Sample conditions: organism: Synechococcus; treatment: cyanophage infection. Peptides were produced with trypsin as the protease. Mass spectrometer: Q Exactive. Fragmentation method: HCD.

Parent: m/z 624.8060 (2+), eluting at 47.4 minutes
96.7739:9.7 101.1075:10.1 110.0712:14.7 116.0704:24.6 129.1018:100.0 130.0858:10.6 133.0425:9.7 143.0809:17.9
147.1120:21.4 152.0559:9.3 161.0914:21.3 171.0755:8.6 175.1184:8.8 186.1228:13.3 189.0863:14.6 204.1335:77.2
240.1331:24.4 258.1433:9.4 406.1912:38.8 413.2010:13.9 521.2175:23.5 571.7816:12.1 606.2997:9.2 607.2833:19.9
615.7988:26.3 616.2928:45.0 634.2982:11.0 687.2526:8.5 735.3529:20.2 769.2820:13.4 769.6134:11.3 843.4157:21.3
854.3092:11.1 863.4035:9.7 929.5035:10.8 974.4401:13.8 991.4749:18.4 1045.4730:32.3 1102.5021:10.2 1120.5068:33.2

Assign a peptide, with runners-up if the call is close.
  KEQQTIDSDGK	99%

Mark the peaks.
y1-H2O 129.1018; y2 204.1335; prec-NH3++ 616.2928; y4 406.1912; y10 1120.5068; b9 1045.4730; prec-H2O++ 615.7988; b2-H2O 240.1331; y5 521.2175; y1 147.1120; b7 843.4157; y7 735.3529; y9-NH3 974.4401; y2-H2O 186.1228; y6 634.2982; y1-NH3 130.0858; b10 1102.5021; a1 101.1075; y8 863.4035; b2 258.1433

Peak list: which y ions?
y1, y2, y4, y5, y6, y7, y8 and y10.

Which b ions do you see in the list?
b2, b7, b9 and b10.

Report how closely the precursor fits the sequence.
theoretical_mz=624.8070; error=-1.5 ppm.

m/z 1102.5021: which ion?
Identity of m/z 1102.5021: b10 - the first 10 residues (KEQQTIDSDG), charge 1+.